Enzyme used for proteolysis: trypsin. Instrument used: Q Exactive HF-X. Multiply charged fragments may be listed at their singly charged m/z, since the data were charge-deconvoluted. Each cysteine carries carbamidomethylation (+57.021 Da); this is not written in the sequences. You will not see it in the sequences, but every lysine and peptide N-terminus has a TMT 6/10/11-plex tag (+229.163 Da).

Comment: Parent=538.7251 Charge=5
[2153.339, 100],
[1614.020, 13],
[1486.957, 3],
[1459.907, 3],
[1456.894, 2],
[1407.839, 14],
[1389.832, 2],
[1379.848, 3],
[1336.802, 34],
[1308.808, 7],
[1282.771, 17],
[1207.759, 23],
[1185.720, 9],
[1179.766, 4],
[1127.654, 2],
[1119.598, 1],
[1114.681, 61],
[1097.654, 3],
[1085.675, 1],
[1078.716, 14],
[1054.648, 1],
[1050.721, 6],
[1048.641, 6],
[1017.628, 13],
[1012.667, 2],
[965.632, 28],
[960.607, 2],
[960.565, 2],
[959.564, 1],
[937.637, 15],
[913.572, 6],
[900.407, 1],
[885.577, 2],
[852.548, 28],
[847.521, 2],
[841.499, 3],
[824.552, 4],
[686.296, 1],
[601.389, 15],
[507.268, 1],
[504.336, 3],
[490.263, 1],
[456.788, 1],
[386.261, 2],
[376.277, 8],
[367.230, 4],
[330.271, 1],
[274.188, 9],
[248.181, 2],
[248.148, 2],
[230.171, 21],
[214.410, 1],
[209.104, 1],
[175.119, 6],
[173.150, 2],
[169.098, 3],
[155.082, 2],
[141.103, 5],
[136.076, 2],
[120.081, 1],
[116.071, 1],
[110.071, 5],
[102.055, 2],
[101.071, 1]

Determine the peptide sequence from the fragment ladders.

Precursor m/z 538.7251, charge 5+, neutral mass 2688.589 Da.

The y series is read from the C-terminus and starts from water plus a proton (19.018):
y1 175.119: +156.101 = R
y2 274.188: +99.069 = V
y4 490.263: +216.075 = tentatively D + T, or E + S, order unknown
y5 847.521: +357.258 = K(+229.16)
y6 960.607: +113.086 = L/I
y7 1017.628: +57.021 = G
y8 1114.681: +97.053 = P
y9 1185.720: +71.039 = A
y10 1282.771: +97.051 = P
From the last y ion up to MH+: 1406.83 = residues left unassigned

b ions, from the N-terminus, starting at a proton (1.007):
b1 367.230: +366.223 = H with the terminal +229.16
b3 852.548: +485.318 = tentatively K(+229.16) + Q, order unknown
b4 965.632: +113.084 = L/I
b5 1078.716: +113.084 = L/I
b6 1207.759: +129.043 = E
b7 1336.802: +129.043 = E
b8 1407.839: +71.037 = A

So far the sequence reads H{485.318}LLEEAPAPGLK{216.075}VR, with masses in place of the unread parts. Leu and Ile weigh the same, so both are written L.

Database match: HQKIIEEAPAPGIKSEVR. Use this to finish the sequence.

485.318 Da is QK(+229.16), whose residues add up to 485.316.
216.075 Da is SE, whose residues add up to 216.075.
Peptide mass: 2688.590 Da (calculated).

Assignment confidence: high
Labelled peaks:
imm(Q)	101.071
imm(E)	102.055
imm(H)	110.071
int AP-CO	141.103
int PG	155.082
int AP	169.098
y(1)	175.119
intact tag	230.171
b(2)^2	248.148
y(2)	274.188
b(1)	367.230
y(4)	490.263
a(3)	824.552
int PGIKSE	841.499
y(5)	847.521
b(3)	852.548
a(4)	937.637
y(6)	960.607
b(4)	965.632
y(7)	1017.628
a(5)	1050.721
b(5)	1078.716
y(8)-NH3	1097.654
y(8)	1114.681
a(6)	1179.766
y(9)	1185.720
b(6)	1207.759
y(10)	1282.771
a(7)	1308.808
b(7)	1336.802
a(8)	1379.848
b(8)-H2O	1389.832
b(8)	1407.839